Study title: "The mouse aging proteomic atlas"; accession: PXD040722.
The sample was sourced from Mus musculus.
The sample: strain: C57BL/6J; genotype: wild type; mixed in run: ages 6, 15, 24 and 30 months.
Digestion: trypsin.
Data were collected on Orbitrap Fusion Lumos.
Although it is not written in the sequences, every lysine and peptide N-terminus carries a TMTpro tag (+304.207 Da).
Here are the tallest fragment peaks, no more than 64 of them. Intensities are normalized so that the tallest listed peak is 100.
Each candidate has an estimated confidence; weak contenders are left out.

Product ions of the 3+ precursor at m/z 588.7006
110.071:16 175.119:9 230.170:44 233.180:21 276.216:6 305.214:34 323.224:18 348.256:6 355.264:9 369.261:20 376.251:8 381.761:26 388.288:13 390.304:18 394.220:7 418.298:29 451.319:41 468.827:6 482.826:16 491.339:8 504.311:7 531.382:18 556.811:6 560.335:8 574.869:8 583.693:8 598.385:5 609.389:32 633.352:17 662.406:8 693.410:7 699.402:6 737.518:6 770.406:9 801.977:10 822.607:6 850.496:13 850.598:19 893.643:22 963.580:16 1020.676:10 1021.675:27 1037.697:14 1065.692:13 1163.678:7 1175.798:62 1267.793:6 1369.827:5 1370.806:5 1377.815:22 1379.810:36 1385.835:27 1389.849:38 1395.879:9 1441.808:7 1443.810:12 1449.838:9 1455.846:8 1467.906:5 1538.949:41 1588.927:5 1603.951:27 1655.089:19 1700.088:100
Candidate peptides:
1. KLNTM[Oxidation]TK: 90%
PTMs: oxidation on M5
Error: +0.2 ppm
Bonds covered: 5 of 6
Protein match: NFX1-type zinc finger-containing protein 1 (Znfx1, Q8R151)
Protein positions: 900-906
Peak annotations: 305.214 whole tag, 369.261 b1++, 451.319 y1, 482.826 b3++, 699.402 y3, 737.518 b1, 822.607 a2, 850.496 y5-CH4SO, 850.598 b2, 963.580 y6-CH4SO, 1037.697 a4, 1065.692 b4